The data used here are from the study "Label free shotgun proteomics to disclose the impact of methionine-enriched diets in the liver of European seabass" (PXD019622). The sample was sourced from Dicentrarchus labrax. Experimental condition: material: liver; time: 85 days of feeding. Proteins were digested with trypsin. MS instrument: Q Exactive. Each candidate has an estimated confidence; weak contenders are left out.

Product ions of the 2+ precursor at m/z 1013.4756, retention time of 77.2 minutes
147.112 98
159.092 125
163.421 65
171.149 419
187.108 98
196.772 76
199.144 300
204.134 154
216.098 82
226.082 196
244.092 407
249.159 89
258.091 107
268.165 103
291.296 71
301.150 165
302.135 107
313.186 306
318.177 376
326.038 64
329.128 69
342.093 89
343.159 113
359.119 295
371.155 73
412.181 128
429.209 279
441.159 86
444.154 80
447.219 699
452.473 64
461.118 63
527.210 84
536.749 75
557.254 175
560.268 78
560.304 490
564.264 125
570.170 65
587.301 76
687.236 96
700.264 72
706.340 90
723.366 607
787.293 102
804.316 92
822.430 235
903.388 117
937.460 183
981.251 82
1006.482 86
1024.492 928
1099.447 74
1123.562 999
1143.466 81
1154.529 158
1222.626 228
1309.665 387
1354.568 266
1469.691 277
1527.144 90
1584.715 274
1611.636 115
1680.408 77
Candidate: VVNEDC(cam)SVVSDVYIENGK 99%
PTMs: carbamidomethylation on C6; Calculated mass: 2024.9361 Da; Error: +0.3 ppm; Intensity explained: 77%; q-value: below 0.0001; Order not shown by the fragments: none
Annotated peaks: 1123.562: y10, 1024.492: y9, 447.219: y4, 723.366: y6, 560.304: y5, 171.149: a2, 244.092: internal NE, 1309.665: y12, 318.177: y3, 313.186: b3, 199.144: b2, 359.119: internal NED, 429.209: y4-18, 1469.691: y13, 1584.715: y14, 822.430: y7, 1222.626: y11, 226.082: internal NE-18, 937.460: y8, 557.254: b5, 301.150: y3-17, 204.134: y2, 903.388: b8, 343.159: internal VNE, 302.135: internal VSD, 787.293: b7-17, 147.112: y1, 187.108: y2-17, 804.316: b7, 706.340: y6-17, 1006.482: y9-18, 216.098: internal NE-28, 700.264: b6-17